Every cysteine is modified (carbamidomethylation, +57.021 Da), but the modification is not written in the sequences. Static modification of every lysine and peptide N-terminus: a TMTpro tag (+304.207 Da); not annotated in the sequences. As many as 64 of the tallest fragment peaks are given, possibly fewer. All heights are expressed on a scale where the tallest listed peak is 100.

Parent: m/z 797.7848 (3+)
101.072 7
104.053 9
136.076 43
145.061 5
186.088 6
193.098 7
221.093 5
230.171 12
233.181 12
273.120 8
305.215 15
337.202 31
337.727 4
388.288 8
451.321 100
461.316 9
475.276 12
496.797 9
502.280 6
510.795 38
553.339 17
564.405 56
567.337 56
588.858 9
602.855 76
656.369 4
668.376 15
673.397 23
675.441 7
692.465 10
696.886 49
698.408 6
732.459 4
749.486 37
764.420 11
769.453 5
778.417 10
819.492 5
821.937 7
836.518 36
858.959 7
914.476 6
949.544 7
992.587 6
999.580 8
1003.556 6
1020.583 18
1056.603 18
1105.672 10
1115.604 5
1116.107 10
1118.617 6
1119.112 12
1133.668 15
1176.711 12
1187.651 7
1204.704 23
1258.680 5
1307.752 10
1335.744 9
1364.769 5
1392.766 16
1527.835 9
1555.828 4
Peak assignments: 451.321 [y1 +K]; 564.405 [y2 +L]; 692.465 [y3 +Q]; 749.486 [y4 +G]; 836.518 [y5 +S]; 999.580 [y6 +Y]; 1056.603 [y7 +G]; 1187.651 [y8 +M]; 1258.680 [y9 +A]; 461.316 [b1 +R]; 673.397 [b3 +PD]; 337.202 [b3^2]; 949.544 [b5 +LY]; 475.276 [b5^2]; 1020.583 [b6 +A]; 510.795 [b6^2]; 1133.668 [b7 +L]; 567.337 [b7^2]; 1204.704 [b8 +A]; 602.855 [b8^2]; 1335.744 [b9 +M]; 668.376 [b9^2]; 1392.766 [b10 +G]; 696.886 [b10^2]; 1555.828 [b11 +Y]; 778.417 [b11^2]; 821.937 [b12^2 +S]; 914.476 [b14^2 +GQ]; 675.441 [y3-NH3]; 732.459 [y4-NH3]; 819.492 [y5-NH3]; 656.369 [b3-NH3]; 769.453 [b4-NH3]; 1003.556 [b6-NH3]; 502.280 [b6-NH3^2]; 992.587 [a6]; 1105.672 [a7]; 1176.711 [a8]; 1307.752 [a9]; 1364.769 [a10]; 1527.835 [a11]; 145.061 [internal SG]; 186.088 [internal GQ]; 193.098 [internal GY-CO]; 221.093 [internal GY]; 273.120 [internal SGQ]; 101.072 [Q immonium]; 104.053 [M immonium]; 136.076 [Y immonium]; 305.215 [tag ion]
Hits:
- RPDLYALAMGYSGQLK	almost certain, 99%
PTMs: only the fixed ones
Elemental formula: C96[13C]14H177N23[15N]4O29S
Calculated mass: 2390.3277 Da
Explained intensity: 87%
Bond coverage: 13 of 15
Species: Homo sapiens
Neutral mass: 2390.333 Da
Order not shown by the fragments: P2-D3, L4-Y5

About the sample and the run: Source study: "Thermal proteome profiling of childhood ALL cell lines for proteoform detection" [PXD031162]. The sample material stems from Homo sapiens. Experimental condition: material: cells; health: childhood B cell precursor acute lymphoblastic leukemia; extract: soluble protein after heat treatment; fraction: 56. Proteolysis was carried out with trypsin. Precursors were fragmented using HCD; instrument: Q Exactive HF.